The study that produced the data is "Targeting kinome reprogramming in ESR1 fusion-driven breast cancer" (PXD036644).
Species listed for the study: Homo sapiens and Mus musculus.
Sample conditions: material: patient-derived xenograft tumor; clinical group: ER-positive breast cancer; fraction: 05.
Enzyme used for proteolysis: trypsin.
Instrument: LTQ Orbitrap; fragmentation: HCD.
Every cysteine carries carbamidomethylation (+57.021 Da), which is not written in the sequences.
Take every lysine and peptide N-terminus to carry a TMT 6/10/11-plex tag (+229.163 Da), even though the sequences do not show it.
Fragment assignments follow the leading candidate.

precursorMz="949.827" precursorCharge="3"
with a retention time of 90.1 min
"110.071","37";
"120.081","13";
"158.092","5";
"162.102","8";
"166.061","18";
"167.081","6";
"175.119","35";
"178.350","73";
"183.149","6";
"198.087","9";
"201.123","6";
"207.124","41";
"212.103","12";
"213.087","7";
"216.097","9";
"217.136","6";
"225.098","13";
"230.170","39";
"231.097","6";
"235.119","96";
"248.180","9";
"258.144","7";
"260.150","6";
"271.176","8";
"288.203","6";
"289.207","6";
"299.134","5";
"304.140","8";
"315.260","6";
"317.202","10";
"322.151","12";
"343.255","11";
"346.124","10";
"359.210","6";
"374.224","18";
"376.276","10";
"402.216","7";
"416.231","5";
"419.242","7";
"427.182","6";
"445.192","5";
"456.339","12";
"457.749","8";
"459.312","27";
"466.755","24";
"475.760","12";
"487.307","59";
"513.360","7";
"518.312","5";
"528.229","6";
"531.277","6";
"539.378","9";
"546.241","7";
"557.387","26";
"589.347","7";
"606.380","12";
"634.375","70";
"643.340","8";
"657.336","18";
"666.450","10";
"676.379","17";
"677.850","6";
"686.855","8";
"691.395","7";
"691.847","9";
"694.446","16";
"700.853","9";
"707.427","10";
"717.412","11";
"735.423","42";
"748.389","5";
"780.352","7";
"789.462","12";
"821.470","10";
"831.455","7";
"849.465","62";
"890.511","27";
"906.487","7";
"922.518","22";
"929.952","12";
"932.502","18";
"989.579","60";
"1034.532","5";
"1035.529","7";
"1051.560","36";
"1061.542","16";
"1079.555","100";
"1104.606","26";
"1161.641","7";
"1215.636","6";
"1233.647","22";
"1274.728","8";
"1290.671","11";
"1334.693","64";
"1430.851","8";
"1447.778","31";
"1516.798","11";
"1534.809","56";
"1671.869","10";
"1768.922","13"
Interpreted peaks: 175.119 is y1, 288.203 is y2, 419.242 is y3, 518.312 is y4, 589.347 is y5, 676.379 is y6, 789.462 is y7, 890.511 is y8, 989.579 is y9, 1104.606 is y10, 1233.647 is y11, 1334.693 is y12, 1447.778 is y13, 1534.809 is y14, 1671.869 is y15, 1768.922 is y16, 317.202 is b1, 374.224 is b2, 487.307 is b3, 634.375 is b4, 735.423 is b5, 849.465 is b6, 1079.555 is b8, 657.336 is b10^2, 700.853 is b11^2, 929.952 is b15^2, 158.092 is y1-NH3, 271.176 is y2-NH3, 402.216 is y3-NH3, 1215.636 is y11-H2O, 1516.798 is y14-H2O, 717.412 is b5-H2O, 831.455 is b6-H2O, 932.502 is b7-H2O, 1061.542 is b8-H2O, 691.847 is b11-H2O^2, 748.389 is b12-H2O^2, 289.207 is a1, 459.312 is a3, 606.380 is a4, 707.427 is a5, 821.470 is a6, 1051.560 is a8, 198.087 is int TN-H2O, 201.123 is int SI, 207.124 is int PH-CO, 213.087 is int TE-H2O, 216.097 is int TN, 225.098 is int HS, 231.097 is int TE, 235.119 is int PH, 258.144 is int SAV, 304.140 is int PHS-H2O, 322.151 is int PHS, 346.124 is int TED, 445.192 is int TEDV, 110.071 is immonium H, 120.081 is immonium F, 230.170 is cleaved tag
Candidates, best first:
1) SGLFTNTEPHSITEDVTISAVMLR (confidence 0.99)
Modified residues: only the fixed ones
Monoisotopic mass: 2846.4687 Da
Bonds covered: 22 of 23
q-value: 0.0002
Source protein: Nuclear pore complex protein Nup107 (NUP107, P57740)
Protein positions: 119-142
Taxon: Homo sapiens
Measured neutral mass: 2846.459 Da